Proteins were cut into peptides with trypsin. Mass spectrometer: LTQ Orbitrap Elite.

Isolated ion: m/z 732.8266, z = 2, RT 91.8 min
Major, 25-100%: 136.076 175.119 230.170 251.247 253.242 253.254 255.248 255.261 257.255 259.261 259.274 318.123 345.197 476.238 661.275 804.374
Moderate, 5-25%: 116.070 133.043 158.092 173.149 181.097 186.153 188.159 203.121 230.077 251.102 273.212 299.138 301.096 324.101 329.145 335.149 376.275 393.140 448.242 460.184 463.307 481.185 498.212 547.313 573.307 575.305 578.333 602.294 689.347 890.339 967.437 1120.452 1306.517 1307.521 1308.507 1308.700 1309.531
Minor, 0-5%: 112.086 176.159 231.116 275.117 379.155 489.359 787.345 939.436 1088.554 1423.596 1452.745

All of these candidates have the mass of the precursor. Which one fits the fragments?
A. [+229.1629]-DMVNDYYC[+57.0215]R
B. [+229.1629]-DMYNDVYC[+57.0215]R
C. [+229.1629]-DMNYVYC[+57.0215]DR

(A)
Match counts for b and y ions: 12 for A, 7 for B and 4 for C.

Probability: 99%
Annotation:
* 112.086 = immonium R-NH3
* 133.043 = immonium C(cam)
* 136.076 = immonium Y
* 158.092 = y1-NH3+
* 175.119 = y1+
* 230.170 = tag ion
* 318.123 = y2-NH3+
* 329.145 = VND internal
* 335.149 = y2+
* 345.197 = b1+
* 393.140 = NDY internal
* 448.242 = a2+
* 460.184 = MVND internal
* 476.238 = b2+
* 481.185 = y3-NH3+
* 498.212 = y3+
* 547.313 = a3+
* 575.305 = b3+
* 661.275 = y4+
* 689.347 = b4+
* 787.345 = b5-NH3+
* 804.374 = b5+
* 890.339 = y6+
* 967.437 = b6+
* 1120.452 = y8+